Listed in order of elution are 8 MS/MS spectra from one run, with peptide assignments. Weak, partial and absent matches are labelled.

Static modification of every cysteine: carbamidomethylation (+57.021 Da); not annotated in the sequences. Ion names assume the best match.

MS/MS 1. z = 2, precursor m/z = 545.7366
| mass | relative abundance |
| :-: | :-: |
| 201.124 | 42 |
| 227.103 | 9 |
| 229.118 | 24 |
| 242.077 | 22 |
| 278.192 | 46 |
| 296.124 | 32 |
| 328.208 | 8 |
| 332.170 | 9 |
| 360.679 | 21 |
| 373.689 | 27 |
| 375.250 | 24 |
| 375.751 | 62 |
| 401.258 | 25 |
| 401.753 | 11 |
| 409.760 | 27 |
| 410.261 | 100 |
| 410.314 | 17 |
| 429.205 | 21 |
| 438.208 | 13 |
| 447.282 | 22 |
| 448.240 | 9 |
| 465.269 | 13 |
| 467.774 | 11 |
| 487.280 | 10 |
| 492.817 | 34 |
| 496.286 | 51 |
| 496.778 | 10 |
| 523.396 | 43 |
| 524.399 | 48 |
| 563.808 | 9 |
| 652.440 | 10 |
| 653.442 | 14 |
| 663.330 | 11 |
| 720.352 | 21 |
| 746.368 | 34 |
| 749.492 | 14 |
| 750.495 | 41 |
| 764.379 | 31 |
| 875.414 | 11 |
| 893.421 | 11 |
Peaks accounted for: 328.208 (y2+) | 465.269 (y3+) | 229.118 (b2+) | 448.240 (y3-NH3+) | 663.330 (y5-H3PO4+) | 332.170 (y5-H3PO4++) | 764.379 (y6-H3PO4+) | 893.421 (y7-H3PO4+) | 201.124 (a2+)
Call: VETS(ph)EHFR(+6) [more likely than not, 70%]; alternatively none of these [less likely, 30%]

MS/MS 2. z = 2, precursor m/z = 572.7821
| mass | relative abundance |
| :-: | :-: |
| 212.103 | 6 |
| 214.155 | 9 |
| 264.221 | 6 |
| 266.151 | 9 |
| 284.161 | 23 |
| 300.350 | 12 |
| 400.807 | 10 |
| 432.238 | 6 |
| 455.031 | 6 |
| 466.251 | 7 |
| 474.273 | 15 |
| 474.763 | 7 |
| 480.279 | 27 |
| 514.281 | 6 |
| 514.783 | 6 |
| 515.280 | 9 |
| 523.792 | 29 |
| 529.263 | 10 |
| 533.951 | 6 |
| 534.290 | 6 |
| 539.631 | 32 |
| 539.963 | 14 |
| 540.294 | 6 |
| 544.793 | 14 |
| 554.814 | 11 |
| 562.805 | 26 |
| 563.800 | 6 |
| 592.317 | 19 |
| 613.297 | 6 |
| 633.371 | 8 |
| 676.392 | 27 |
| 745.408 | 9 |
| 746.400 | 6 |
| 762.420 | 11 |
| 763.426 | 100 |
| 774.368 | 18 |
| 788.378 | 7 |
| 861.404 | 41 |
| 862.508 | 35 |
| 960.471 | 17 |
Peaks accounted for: 264.221 (y2+) | 774.368 (y6+) | 861.404 (y7+) | 960.471 (y8+) | 529.263 (y9++) | 284.161 (b3+) | 676.392 (y6-H3PO4+) | 763.426 (y7-H3PO4+) | 480.279 (y9-H3PO4++) | 266.151 (b3-H2O+) | 523.792 (precursor-H3PO4++)
Call: SPVSSQQS(ph)LK(+4) [highly likely, 90%]; alternatively SPVSS(ph)QQSLK(+4) [less likely, 10%]
The site of the modification is ambiguous.

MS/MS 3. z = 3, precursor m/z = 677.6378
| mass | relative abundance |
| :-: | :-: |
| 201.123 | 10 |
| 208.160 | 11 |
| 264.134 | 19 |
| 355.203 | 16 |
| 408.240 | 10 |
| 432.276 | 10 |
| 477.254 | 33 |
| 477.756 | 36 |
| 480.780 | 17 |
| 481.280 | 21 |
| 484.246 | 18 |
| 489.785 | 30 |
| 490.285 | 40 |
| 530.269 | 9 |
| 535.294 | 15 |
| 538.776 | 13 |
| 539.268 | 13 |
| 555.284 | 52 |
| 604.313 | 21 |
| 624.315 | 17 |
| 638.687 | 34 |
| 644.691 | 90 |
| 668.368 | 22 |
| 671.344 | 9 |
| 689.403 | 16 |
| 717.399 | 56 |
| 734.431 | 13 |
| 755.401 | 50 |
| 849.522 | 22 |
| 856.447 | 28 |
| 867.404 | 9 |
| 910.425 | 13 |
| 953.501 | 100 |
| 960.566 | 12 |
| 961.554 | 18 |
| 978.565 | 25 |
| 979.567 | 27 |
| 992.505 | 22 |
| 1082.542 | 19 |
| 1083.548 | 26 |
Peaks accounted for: 208.160 (y2+) | 408.240 (y4+) | 624.315 (y6+) | 201.123 (b2+) | 910.425 (y16-H3PO4++)
Call: ISYQR(+6)DS(ph)DENLTDAEGK(+4) [more likely than not, 75%]; alternatively IS(ph)YQR(+6)DSDENLTDAEGK(+4) [less likely, 5%]; alternatively none of these [less likely, 20%]
The site of the modification is ambiguous.

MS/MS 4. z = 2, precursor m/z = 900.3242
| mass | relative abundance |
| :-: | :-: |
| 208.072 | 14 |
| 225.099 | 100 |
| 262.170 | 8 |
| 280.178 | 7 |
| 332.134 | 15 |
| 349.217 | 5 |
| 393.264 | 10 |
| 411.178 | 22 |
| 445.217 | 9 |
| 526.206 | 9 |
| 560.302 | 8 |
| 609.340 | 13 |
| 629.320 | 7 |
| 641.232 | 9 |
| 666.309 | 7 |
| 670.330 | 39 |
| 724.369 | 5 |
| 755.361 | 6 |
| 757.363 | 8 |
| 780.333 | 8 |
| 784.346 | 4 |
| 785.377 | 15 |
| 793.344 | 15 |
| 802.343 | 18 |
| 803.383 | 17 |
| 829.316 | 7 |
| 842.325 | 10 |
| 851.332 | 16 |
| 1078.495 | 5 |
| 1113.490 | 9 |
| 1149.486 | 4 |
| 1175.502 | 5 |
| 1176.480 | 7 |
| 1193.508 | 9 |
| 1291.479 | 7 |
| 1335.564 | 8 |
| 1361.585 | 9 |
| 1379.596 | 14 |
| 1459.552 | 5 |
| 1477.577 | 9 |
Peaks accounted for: 280.178 (y2+) | 393.264 (y3+) | 609.340 (y5+) | 724.369 (y6+) | 225.099 (b2+) | 411.178 (b3+) | 526.206 (b4+) | 641.232 (b5+) | 262.170 (y2-H2O+) | 1291.479 (y11-H3PO4+) | 1477.577 (y12-H3PO4+) | 851.332 (precursor-H3PO4++)
Call: SHWDDS(ph)TS(ph)DSELEK(+4) [about even, 50%]; alternatively SHWDDS(ph)T(ph)SDSELEK(+4) [less likely, 30%]; alternatively SHWDDST(ph)S(ph)DSELEK(+4) [less likely, 20%]
The site of the modification is ambiguous.

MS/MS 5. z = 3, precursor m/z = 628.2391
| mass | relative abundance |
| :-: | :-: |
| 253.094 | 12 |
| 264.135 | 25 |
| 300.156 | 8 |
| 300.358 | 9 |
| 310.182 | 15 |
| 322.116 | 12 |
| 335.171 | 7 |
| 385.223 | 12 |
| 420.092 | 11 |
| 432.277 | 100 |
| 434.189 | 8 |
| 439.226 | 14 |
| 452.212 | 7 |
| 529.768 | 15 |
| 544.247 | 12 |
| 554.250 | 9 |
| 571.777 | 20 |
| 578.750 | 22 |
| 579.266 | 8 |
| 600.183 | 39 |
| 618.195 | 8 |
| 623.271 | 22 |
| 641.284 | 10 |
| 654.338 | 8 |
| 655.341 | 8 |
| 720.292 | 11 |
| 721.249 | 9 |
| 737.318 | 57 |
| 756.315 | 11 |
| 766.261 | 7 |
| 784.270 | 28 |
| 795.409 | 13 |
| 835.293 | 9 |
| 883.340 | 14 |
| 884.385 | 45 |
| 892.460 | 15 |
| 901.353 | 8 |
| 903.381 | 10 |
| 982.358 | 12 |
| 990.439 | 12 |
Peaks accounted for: 310.182 (y2+) | 439.226 (y3+) | 554.250 (y4+) | 721.249 (y5+) | 835.293 (y6+) | 982.358 (y7+) | 253.094 (b2+) | 420.092 (b3+) | 618.195 (b5+) | 901.353 (b8+) | 623.271 (y5-H3PO4+) | 737.318 (y6-H3PO4+) | 884.385 (y7-H3PO4+) | 322.116 (b3-H3PO4+) | 600.183 (b5-H2O+) | 784.270 (b7-H2O+) | 883.340 (b8-H2O+)
Call: DHS(ph)PTPSVFNS(ph)DEER(+6) [almost certain, 98%]

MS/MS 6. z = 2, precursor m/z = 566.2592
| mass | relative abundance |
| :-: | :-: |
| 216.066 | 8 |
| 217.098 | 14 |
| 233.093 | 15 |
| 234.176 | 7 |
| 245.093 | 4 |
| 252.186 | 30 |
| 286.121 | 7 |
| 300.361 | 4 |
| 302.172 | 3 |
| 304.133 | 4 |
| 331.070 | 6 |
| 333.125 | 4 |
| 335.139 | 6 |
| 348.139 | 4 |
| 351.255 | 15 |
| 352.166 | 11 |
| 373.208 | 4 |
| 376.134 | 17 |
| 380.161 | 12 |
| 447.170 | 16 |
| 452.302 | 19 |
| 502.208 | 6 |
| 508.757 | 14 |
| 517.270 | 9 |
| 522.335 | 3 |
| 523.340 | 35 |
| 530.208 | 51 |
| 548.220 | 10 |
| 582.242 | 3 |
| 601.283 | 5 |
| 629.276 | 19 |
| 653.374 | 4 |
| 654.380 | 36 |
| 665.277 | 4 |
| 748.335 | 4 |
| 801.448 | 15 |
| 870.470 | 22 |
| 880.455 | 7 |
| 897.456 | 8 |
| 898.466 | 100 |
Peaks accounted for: 252.186 (y2+) | 351.255 (y3+) | 452.302 (y4+) | 523.340 (y5+) | 654.380 (y6+) | 801.448 (y7+) | 331.070 (b2+) | 234.176 (y2-H2O+) | 870.470 (y8-H3PO4+) | 233.093 (b2-H3PO4+) | 380.161 (b3-H3PO4+) | 582.242 (b5-H3PO4+) | 517.270 (precursor-H3PO4++) | 286.121 (int. MAT-H2O) | 302.172 (int. TVT) | 304.133 (int. MAT) | 373.208 (int. ATVT)
Call: YS(ph)FMATVTK(+4) [almost certain, 99%]

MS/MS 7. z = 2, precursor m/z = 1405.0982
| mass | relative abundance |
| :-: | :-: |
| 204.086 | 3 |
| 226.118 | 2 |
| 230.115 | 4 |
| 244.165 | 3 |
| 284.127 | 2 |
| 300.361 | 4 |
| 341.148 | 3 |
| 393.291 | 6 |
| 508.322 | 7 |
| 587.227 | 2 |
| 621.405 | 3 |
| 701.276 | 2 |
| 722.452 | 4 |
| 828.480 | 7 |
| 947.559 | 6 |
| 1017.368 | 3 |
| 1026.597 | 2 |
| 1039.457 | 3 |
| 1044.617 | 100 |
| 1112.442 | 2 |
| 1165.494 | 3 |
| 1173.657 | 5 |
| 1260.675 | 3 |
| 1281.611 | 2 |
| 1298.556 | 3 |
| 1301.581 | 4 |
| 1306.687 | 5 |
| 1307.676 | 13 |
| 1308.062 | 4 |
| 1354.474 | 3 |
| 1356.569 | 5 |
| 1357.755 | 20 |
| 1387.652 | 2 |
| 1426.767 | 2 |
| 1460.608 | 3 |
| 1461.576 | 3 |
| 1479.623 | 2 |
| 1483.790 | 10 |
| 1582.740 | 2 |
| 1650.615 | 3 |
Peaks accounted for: 393.291 (y3+) | 508.322 (y4+) | 621.405 (y5+) | 722.452 (y6+) | 947.559 (y8+) | 1044.617 (y9+) | 1173.657 (y10+) | 1260.675 (y11+) | 1357.755 (y12+) | 587.227 (b5+) | 701.276 (b6+) | 1026.597 (y9-H2O+) | 1426.767 (y13-H3PO4+) | 1483.790 (y14-H3PO4+) | 1017.368 (b9-H3PO4+) | 1354.474 (b12-H3PO4+) | 226.118 (int. PQ) | 230.115 (int. QT)
Call: VDENENCS(ph)SLGS(ph)PSEPPQTLDLVR(+6) [about even, 50%]; alternatively VDENENCSS(ph)LGS(ph)PSEPPQTLDLVR(+6) [about even, 50%]
The site of the modification is ambiguous.

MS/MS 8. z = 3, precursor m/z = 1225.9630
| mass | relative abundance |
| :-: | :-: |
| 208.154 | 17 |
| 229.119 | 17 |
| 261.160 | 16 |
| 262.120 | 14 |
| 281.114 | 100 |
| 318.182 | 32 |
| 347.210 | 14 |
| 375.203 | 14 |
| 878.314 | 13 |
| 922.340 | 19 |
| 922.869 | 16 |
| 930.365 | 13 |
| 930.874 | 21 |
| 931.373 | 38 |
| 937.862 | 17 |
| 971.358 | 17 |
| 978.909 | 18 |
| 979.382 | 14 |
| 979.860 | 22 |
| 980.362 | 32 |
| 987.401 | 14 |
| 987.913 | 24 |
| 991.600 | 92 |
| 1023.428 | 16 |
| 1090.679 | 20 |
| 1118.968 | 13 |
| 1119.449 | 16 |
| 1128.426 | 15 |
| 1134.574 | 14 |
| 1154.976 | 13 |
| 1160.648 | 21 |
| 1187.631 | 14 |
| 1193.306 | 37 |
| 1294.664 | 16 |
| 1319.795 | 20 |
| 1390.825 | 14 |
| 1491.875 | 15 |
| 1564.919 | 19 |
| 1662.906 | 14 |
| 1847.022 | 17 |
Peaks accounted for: 1090.679 (y10+) | 1319.795 (y12+) | 1390.825 (y13+) | 1491.875 (y14+) | 1847.022 (y17+) | 1187.631 (y21++) | 1134.574 (b10+) | 1662.906 (b15+) | 1564.919 (b15-H3PO4+)
Call: TAS(ph)PLPLR(+6)PDAPVEK(+4)S(ph)PEETATQVPSLESLTLK(+4) [about even, 50%]; alternatively T(ph)ASPLPLR(+6)PDAPVEK(+4)S(ph)PEETATQVPSLESLTLK(+4) [less likely, 35%]; alternatively none of these [less likely, 15%]
The site of the modification is ambiguous.

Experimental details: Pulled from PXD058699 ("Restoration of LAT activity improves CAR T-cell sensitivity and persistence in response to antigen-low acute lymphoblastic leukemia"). The sample under study is from Homo sapiens. Recorded for this sample: strain: Jurkat (CD22BBz CAR clone) co-incubated with NALM6; material: cells; time: 15 min co-incubation; extract: phosphopeptides (TiO2 and Fe-NTA enrichment); fraction: high pH fraction 6. The protease here was trypsin. Fragment spectra were generated by HCD and measured on Q Exactive HF-X.